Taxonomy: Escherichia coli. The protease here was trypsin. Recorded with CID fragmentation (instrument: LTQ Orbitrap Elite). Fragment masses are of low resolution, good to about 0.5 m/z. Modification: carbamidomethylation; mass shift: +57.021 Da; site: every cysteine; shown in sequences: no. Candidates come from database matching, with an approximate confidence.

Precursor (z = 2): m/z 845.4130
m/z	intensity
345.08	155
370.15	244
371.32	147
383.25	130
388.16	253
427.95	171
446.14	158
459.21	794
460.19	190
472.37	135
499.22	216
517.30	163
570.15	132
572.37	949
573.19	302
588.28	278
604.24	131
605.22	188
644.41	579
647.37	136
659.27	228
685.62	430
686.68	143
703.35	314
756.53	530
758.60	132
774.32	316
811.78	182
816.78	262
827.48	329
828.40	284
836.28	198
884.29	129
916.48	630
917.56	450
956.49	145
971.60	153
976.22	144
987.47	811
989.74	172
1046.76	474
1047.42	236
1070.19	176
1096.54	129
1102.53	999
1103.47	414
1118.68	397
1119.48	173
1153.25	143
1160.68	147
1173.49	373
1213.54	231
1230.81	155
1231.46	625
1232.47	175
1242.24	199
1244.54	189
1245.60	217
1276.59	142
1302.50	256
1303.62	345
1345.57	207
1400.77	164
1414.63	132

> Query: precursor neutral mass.
That works out to 1688.811 Da: (m/z − 1.00728) × 2.

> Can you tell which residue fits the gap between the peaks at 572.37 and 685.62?
The two peaks differ by 113.25; this matches leucine or isoleucine (L/I), residue mass 113.08.

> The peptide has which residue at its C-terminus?
It is lysine (K).

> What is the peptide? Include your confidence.
AADSGDADACALLAQIK
Confidence: 0.99

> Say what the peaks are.
345.08 = b4, 370.15 = y3-18, 388.16 = y3, 459.21 = y4, 460.19 = y4 M+1, 499.22 = b6-18, 517.30 = b6, 570.15 = b7-18, 572.37 = y5, 573.19 = y5 M+1, 588.28 = b7, 685.62 = y6, 686.68 = y6 M+1, 703.35 = b8, 756.53 = y7, 774.32 = b9 or y15(2+), 836.28 = p-18(2+), 916.48 = y8, 917.56 = y8 M+1, 987.47 = y9, 1102.53 = y10, 1103.47 = y10 M+1, 1173.49 = y11, 1213.54 = b13-18, 1231.46 = b13, 1232.47 = b13 M+1, 1302.50 = b14, 1345.57 = y13, 1414.63 = y14-18

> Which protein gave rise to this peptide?
Uncharacterized protein YjcO (yjcO, P0AF57), residues 61 to 77.

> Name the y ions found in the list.
y3, y4, y5, y6, y7, y8, y9, y10, y11 and y13.

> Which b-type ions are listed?
b4, b6, b7, b8, b13 and b14.

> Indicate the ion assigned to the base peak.
Peak at m/z 1102.53, assigned y10: the last 10 residues (DACALLAQIK), charge 1+.